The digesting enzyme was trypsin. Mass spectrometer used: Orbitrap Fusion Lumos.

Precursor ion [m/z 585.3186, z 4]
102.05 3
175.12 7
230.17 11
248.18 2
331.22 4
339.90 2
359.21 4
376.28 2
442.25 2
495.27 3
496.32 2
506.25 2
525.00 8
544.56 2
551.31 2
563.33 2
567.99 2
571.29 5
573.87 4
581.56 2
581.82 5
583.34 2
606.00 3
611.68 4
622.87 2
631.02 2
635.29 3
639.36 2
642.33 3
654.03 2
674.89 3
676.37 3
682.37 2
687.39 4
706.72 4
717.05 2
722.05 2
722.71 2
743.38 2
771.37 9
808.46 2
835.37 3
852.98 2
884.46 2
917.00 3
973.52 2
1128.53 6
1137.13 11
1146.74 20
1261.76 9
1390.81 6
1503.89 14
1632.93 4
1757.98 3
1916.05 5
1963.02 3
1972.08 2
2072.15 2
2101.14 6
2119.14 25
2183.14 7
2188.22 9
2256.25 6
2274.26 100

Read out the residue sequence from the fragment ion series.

The precursor appears at m/z 585.3186 with charge 4+; its neutral mass is 2337.245 Da.

y series, read from the C-terminus, starting from water plus a proton (19.018):
y1 175.12: +156.10 = R
y? 1146.74: +971.62 = unidentified residues
y? 1261.76: +115.02 = D
y? 1390.81: +129.05 = E
y? 1503.89: +113.08 = L/I
y? 1632.93: +129.04 = E
Subtract the last y ion from the whole peptide (MH+): 705.32 = unidentified residues

Stepping through the b ions from the N-terminus, beginning from a proton (1.007):
b1 359.21: +358.20 = E with the terminal +229.16
b2 506.25: +147.04 = M(+15.99)
b3 635.29: +129.04 = E
b5 835.37: +200.08 = perhaps A + E, or C + P (order unknown)

Across the two ladders, b 635.29 to the complement of y 1632.93: 71.04 = A

Sequence with mass gaps: (tmt)-EM(ox)EAELED[gap 971.62]R. L is written for L/I.

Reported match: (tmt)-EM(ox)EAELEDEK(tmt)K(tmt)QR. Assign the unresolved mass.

EK(tmt)K(tmt)Q accounts for the 971.62 gap (calc. 971.617).
The whole peptide comes to 2337.245 Da, against 2337.245 measured.

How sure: confident, 99%
Labelled peaks: {"1146.74": "y5", "1503.89": "y8", "230.17": "whole tag", "771.37": "b5-CH4SO", "1261.76": "y6", "175.12": "y1", "1390.81": "y7", "1128.53": "b8-CH4SO", "571.29": "b3-CH4SO", "1916.05": "y12-CH4SO", "611.68": "y11+++", "687.39": "y7-NH3++", "573.87": "y5++", "331.22": "a1", "1632.93": "y9", "359.21": "b1", "1963.02": "y12-NH3", "642.33": "b4-CH4SO", "835.37": "b5", "102.05": "immonium E", "635.29": "b3", "917.00": "y11++", "442.25": "b2-CH4SO", "808.46": "y9-NH3++", "622.87": "y6-NH3++", "1972.08": "b11-CH4SO", "506.25": "b2", "339.90": "y4+++", "722.05": "b12+++", "884.46": "b6-CH4SO"}